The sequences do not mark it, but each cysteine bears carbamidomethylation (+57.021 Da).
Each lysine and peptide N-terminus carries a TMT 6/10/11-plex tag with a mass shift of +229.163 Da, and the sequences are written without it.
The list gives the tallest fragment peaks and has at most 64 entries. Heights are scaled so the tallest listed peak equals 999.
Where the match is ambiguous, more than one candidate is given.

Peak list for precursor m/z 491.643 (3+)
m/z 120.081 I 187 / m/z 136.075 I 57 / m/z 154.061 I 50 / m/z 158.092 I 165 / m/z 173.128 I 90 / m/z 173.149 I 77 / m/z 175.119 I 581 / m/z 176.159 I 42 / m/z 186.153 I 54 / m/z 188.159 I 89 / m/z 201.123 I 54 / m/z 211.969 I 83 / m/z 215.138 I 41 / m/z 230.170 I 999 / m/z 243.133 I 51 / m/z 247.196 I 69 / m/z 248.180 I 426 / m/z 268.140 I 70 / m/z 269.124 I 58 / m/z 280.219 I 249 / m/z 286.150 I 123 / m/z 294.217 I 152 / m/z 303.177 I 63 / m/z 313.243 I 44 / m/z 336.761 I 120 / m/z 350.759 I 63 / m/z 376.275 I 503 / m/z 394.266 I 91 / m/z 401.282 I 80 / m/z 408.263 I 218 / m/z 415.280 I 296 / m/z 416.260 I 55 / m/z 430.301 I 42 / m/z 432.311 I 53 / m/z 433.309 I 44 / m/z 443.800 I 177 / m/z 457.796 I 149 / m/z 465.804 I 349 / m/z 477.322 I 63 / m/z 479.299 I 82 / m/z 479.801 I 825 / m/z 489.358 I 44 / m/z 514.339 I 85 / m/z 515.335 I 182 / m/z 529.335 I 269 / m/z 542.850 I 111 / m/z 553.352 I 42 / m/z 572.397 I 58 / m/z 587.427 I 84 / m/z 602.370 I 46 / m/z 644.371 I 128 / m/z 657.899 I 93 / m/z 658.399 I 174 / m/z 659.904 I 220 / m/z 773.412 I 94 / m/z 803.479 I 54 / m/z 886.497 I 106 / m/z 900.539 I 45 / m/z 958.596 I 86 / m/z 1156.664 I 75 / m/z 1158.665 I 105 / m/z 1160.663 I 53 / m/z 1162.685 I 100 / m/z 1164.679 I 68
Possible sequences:
1. KIEEVIQR, almost certain
PTMs: only the fixed ones | Formula: C60[13C]8H119N15[15N]2O18 | Share of listed intensity explained: 43% | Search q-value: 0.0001 | Source protein: Aldehyde dehydrogenase X, mitochondrial (Aldh1b1, Q9CZS1) | Protein positions: 431-438 | Measured neutral mass: 1471.907 Da | Order not shown by the fragments: none
Annotation: 158.09 = y1-NH3+, 175.12 = y1+, 230.17 = tag ion, 286.15 = y2-NH3+, 294.22 = b1++, 303.18 = y2+, 350.76 = b2++, 415.28 = b3++, 416.26 = y3+, 479.80 = b4++, 529.34 = b5++, 587.43 = b1+, 644.37 = y5+, 773.41 = y6+, 886.50 = y7+, 958.60 = b4+

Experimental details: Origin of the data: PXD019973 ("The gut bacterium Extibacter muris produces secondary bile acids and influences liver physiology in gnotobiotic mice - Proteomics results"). Sample: Mus musculus. Sample details: material: liver. Digestion enzyme: trypsin. Mass spectrometer: Q Exactive HF.